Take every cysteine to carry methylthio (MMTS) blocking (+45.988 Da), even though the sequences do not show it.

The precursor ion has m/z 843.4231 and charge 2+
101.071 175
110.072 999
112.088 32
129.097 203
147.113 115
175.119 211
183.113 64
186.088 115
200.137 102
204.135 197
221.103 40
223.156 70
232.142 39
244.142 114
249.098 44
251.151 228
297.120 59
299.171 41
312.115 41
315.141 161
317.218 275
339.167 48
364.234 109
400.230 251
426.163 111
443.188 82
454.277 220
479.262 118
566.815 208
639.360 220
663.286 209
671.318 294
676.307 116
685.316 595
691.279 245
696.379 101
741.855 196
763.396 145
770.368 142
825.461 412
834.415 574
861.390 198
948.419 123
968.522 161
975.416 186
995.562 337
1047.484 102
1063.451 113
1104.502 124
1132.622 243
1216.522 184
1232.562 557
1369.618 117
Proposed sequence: [Gln->pyro-Glu]-QEGQQHGLSVGQHLGK
Probability correct: 0.99
Alternatives: n/a
Modifications: cyclisation to pyroglutamate on the N-terminus | Chemical formula: C71H112N24O24 | Precursor mass error: +2.1 ppm | Species: Gallus gallus | Precursor neutral mass: 1684.832 Da | Order not fixed by the main ion series: Q1-Q4, G7-L8
Peak assignments:
101.071 imm. Q
110.072 imm. H
147.113 y1
186.088 internal GQ
204.135 y2
223.156 internal HL-CO
251.151 internal HL
317.218 y3
426.163 b4
443.188 internal EGQQ
454.277 y4
566.815 y11++
639.360 y6
663.286 a6
676.307 b13-H2O++
685.316 b13++
691.279 b6
741.855 b14++
770.368 b15++
825.461 y8
834.415 precursor-H2O++
861.390 b8
948.419 b9
995.562 y10
1047.484 b10
1104.502 b11
1132.622 y11
1232.562 b12
1369.618 b13

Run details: The sample originates from Gallus gallus. Conditions of this sample: strain: specific-pathogen-free White Leghorn; material: spleen; time: 4 days post-infection. Digestion: trypsin. The mass spectrometer was Q Exactive.